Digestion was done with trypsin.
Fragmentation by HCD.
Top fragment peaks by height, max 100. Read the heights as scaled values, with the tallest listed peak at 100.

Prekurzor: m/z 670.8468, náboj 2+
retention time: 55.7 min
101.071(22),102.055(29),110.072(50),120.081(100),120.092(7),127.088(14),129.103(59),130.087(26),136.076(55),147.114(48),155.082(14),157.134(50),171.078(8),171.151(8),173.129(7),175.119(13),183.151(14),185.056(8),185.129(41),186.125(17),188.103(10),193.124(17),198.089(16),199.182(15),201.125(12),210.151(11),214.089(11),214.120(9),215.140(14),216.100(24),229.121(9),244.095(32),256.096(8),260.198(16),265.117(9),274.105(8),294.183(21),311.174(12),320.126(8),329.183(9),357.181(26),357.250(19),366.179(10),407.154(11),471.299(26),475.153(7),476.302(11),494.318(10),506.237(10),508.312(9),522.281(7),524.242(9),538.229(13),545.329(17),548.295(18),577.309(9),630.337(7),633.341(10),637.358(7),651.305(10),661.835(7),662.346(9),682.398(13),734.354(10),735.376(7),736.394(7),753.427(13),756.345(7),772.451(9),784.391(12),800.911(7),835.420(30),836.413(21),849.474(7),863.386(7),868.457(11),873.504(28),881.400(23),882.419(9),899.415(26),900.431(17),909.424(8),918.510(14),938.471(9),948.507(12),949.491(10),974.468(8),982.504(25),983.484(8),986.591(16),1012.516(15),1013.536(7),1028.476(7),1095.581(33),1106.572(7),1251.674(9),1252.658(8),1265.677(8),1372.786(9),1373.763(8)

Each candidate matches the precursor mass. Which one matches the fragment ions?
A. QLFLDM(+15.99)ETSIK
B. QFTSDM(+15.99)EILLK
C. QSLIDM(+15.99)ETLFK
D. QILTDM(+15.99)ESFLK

Answer: C
Matched fragment ions of the b and y series: 3 for A, 2 for B, 9 for C and 2 for D.

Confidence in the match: secure
Fragment ions:
a1 101.071
Imm-E 102.055
Imm-F 120.081
y1-H2O 129.103
y1-NH3 130.087
y1 147.114
a2 188.103
b2-H2O 198.089
b2 216.100
y2 294.183
b3-H2O 311.174
b3 329.183
y4 508.312
y5 637.358
precursor-H2O^2 661.835
y6 784.391
y7-CH4SO 835.420
y7-H2O 881.400
y7 899.415
y8-CH4SO 948.507
y8 1012.516